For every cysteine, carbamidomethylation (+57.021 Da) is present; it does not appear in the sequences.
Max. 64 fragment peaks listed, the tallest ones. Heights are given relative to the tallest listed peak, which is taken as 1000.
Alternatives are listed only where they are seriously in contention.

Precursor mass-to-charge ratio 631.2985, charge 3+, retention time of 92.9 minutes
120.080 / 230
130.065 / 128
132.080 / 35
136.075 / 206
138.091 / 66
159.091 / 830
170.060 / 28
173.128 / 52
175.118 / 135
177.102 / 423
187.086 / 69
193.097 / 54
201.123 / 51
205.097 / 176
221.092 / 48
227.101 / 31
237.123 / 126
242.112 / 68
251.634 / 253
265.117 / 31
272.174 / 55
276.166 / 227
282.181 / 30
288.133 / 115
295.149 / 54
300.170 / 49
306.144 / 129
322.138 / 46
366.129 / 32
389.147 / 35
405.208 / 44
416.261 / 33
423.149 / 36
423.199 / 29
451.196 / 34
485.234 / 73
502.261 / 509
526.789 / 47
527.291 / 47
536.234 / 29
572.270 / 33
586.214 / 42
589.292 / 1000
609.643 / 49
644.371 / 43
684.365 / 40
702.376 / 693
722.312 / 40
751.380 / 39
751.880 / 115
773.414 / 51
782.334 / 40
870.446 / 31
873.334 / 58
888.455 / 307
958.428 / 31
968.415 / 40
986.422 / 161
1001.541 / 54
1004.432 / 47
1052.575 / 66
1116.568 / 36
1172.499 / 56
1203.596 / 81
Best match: GFTYGYSDLWLSPETR
Conf.: very high
Formula: C88H122N20O27; Error: -2.7 ppm; Taxon: Nitrososphaera viennensis; Order not fixed by the main ion series: G1-F2, Y4-Y6
Peak labels:
175.118: y1
276.166: y2
405.208: y3
502.261: y4
251.634: y4 2+
589.292: y5
295.149: y5 2+
702.376: y6
888.455: y7
1001.541: y8
1116.568: y9
1203.596: y10
205.097: b2
306.144: b3
1004.432: b9
485.234: y4-NH3
572.270: y5-NH3
684.365: y6-H2O
870.446: y7-H2O
187.086: b2-H2O
288.133: b3-H2O
451.196: b4-H2O
873.334: b8-H2O
986.422: b9-H2O
1172.499: b10-H2O
177.102: a2
173.128: internal LS-CO
193.097: internal YG-CO
201.123: internal LS
221.092: internal YG
227.101: internal PE
237.123: internal TY-CO
265.117: internal TY
272.174: internal LW-CO
300.170: internal LW
322.138: internal TYG
366.129: internal YSD
423.149: internal GYSD
120.080: Imm-F
136.075: Imm-Y
159.091: Imm-W

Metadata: The sample derives from Nitrososphaera viennensis EN76. Conditions of this sample: strain: EN76; material: membrane protein complex (ammonia monooxygenase band); treatment: DSSO cross-linking; medium: freshwater medium with ammonium chloride and pyruvate, continuous culture; extract: DDM membrane extract, BN-PAGE band 7. The sample was digested using trypsin. The instrument in this experiment was Q Exactive HF; ions were fragmented by HCD.